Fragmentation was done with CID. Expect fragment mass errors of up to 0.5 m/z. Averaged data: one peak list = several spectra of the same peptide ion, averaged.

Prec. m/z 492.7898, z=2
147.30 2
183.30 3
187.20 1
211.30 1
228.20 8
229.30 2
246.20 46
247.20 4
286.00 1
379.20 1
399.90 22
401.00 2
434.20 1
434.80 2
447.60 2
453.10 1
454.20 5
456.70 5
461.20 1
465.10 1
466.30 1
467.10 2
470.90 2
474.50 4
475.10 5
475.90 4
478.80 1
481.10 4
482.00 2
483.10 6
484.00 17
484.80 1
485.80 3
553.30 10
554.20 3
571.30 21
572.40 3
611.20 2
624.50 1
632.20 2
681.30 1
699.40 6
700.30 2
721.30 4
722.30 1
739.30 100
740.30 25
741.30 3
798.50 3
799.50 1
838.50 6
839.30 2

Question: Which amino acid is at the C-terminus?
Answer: Lysine, K.

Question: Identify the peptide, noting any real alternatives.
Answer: GEVKPLDVK [0.99]

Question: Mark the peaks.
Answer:
- 228.20: y2-H2O
- 246.20: y2
- 399.90: y7(2+)
- 484.00: precursor-H2O(2+)
- 553.30: y5-H2O
- 554.20: y5-H2O iso1
- 571.30: y5
- 572.40: y5 iso1
- 699.40: y6
- 700.30: y6 iso1
- 721.30: b7-H2O
- 739.30: b7
- 740.30: b7 iso1
- 798.50: y7
- 799.50: y7 iso1
- 838.50: b8

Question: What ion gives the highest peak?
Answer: m/z 739.30 is identified as b7, representing the first 7 residues (GEVKPLD), charge 1+.